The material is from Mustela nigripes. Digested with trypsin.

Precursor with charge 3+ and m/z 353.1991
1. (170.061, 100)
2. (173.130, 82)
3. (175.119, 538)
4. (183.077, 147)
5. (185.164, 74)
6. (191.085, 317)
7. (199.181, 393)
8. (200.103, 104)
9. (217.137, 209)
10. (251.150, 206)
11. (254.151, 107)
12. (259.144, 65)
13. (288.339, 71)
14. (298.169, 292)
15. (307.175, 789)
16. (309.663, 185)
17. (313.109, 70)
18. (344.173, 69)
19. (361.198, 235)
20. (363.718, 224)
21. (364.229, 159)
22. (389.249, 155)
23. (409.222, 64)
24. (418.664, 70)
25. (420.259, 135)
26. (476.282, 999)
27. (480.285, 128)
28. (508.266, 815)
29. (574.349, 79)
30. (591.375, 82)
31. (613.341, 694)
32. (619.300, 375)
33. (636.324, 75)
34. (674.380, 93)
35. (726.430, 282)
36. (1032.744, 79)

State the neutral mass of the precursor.
Mass (neutral) 1056.575 Da, computed as (m/z − 1.00728) × 3.

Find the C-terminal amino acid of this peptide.
Arginine, symbol R.

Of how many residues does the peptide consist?
Residues: 9.

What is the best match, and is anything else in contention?
#1 SMILHSITR (99%)

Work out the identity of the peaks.
476.282 is y4 | 307.175 is y5++ | 613.341 is y5 | 175.119 is y1 | 191.085 is a2 | 298.169 is y5-H2O++ | 726.430 is y6 | 363.718 is y6++ | 251.150 is LH internal | 389.249 is y3 | 420.259 is y7++ | 259.144 is y2-NH3

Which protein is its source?
Armadillo repeat-containing protein 12 isoform X2 (ARMC12, A0A8U0N7G4, Mustela putorius), residues 231 to 239.

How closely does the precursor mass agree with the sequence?
m/z calculated: 353.1989. Resulting error: +0.4 ppm.

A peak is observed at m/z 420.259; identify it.
m/z 420.259 represents y7++, namely the last 7 residues (ILHSITR), charge 2+.

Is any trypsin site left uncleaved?
No missed cleavages.